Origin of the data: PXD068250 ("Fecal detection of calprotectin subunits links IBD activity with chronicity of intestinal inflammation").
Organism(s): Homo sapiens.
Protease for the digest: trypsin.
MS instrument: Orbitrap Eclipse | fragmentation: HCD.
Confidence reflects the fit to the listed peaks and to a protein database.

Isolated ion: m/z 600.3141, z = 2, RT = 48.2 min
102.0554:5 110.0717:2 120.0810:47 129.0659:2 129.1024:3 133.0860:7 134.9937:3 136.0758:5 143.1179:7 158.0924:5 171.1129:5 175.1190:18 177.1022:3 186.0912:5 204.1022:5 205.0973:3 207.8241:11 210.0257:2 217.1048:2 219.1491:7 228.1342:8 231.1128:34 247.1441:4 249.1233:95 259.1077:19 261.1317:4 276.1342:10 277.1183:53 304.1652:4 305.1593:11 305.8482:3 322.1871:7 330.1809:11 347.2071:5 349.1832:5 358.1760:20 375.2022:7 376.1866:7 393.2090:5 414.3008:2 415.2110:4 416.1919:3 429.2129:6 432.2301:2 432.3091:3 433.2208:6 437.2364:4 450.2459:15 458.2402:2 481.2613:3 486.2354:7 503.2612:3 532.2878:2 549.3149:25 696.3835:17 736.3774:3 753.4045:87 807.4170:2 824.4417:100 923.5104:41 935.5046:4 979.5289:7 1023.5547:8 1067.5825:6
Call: EFVAGFVQFR
How sure: near certain
Competing matches: nothing close
Precursor mass error: +0.1 ppm
Explained intensity: 80%
Backbone bonds with an ion: 8 of 9
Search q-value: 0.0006
Taxon: Homo sapiens
Residues the ladder does not order: E1-F2
Identified fragments:
102.0554 5 a(1)
110.0717 2 ?
120.0810 47 imm. F
129.0659 2 AG internal
129.1024 3 ?
133.0860 7 ?
134.9937 3 ?
136.0758 5 ?
143.1179 7 VA-28 internal
158.0924 5 y(1)-17
171.1129 5 VA internal
175.1190 18 y(1)
177.1022 3 GF-28 internal
186.0912 5 ?
204.1022 5 ?
205.0973 3 GF internal
207.8241 11 ?
210.0257 2 ?
217.1048 2 ?
219.1491 7 FV-28 internal
228.1342 8 VQ internal
231.1128 34 ?
247.1441 4 FV internal
249.1233 95 a(2)
259.1077 19 b(2)-18
261.1317 4 ?
276.1342 10 QF internal
277.1183 53 b(2)
304.1652 4 GFV internal
305.1593 11 y(2)-17
305.8482 3 ?
322.1871 7 y(2)
330.1809 11 ?
347.2071 5 ?
349.1832 5 ?
358.1760 20 b(3)-18
375.2022 7 FVQ internal
376.1866 7 b(3)
393.2090 5 ?
414.3008 2 ?
415.2110 4 ?
416.1919 3 ?
429.2129 6 b(4)-18
432.2301 2 ?
432.3091 3 ?
433.2208 6 y(3)-17
437.2364 4 ?
450.2459 15 y(3)
458.2402 2 ?
481.2613 3 ?
486.2354 7 b(5)-18
503.2612 3 ?
532.2878 2 y(4)-17
549.3149 25 y(4)
696.3835 17 y(5)
736.3774 3 y(6)-17
753.4045 87 y(6)
807.4170 2 y(7)-17
824.4417 100 y(7)
923.5104 41 y(8)
935.5046 4 ?
979.5289 7 ?
1023.5547 8 ?
1067.5825 6 ?